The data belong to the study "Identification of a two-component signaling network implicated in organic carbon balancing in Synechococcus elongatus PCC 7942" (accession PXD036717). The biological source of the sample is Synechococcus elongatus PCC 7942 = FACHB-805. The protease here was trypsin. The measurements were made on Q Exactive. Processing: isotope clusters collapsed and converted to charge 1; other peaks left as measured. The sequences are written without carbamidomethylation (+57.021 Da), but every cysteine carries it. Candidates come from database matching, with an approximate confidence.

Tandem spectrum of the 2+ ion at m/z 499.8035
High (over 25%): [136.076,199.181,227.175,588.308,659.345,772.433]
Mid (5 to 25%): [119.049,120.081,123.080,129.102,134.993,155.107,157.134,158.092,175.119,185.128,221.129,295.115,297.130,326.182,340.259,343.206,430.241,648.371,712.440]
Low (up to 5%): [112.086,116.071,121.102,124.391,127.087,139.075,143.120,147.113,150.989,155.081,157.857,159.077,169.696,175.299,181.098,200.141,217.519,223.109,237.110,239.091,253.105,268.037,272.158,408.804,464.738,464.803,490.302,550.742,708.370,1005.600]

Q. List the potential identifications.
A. LILASASPAR (prob. 0.99)

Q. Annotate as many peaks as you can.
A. 112.086 imm R-NH3, 157.134 internal LA-CO, 158.092 y(1)-NH3, 159.077 internal AS, 175.119 y(1), 185.128 internal LA, 199.181 a(2), 227.175 b(2), 272.158 internal LAS, 326.182 y(3)-NH3, 340.259 b(3), 343.206 y(3), 430.241 y(4), 588.308 y(6), 659.345 y(7), 772.433 y(8)

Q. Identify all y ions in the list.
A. y1, y3, y4, y6, y7 and y8.

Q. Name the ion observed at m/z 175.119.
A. For m/z 175.119, the assignment is y(1): the last residue (R), charge 1+.

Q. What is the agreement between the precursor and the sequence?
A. The m/z calculates to 499.8033, so the error is +0.4 ppm.